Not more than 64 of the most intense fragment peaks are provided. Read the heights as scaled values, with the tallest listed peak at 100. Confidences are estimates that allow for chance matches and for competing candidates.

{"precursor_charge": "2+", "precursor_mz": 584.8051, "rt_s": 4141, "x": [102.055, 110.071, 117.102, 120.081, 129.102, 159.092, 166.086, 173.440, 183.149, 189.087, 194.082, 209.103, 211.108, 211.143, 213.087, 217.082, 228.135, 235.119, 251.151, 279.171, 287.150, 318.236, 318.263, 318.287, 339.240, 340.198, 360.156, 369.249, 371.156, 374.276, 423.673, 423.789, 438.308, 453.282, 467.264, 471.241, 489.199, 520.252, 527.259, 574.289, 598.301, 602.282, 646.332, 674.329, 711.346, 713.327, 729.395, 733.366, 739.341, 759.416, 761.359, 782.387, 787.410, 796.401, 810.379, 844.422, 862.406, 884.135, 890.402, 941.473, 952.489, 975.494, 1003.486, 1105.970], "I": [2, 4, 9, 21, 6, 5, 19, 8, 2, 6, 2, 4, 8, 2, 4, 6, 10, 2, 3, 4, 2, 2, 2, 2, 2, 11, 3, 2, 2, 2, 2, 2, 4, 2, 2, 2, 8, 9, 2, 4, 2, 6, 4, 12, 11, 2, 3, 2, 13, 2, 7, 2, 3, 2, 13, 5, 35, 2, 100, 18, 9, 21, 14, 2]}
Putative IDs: {"VQPDFELHAI": "high, 99%"}
Modified residues: none | Precursor error: +2.8 ppm | Intensity explained: 18% | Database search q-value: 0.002 | From protein: Protocadherin Fat 4 (FAT4, Q6V0I7) | Order not shown by the fragments: V1-Q2, F5-E6, H8-I10
Identified fragments: 102.055: imm E | 110.071: imm H | 120.081: imm F | 211.108: b2-NH3 | 228.135: b2 | 340.198: y3 | 453.282: y4 | 471.241: y8(2+) | 729.395: y6 | 844.422: y7 | 941.473: y8

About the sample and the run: Sampled organism(s): Homo sapiens. Protease treatment was omitted before the peptides were measured. MS/MS acquired on Orbitrap Fusion.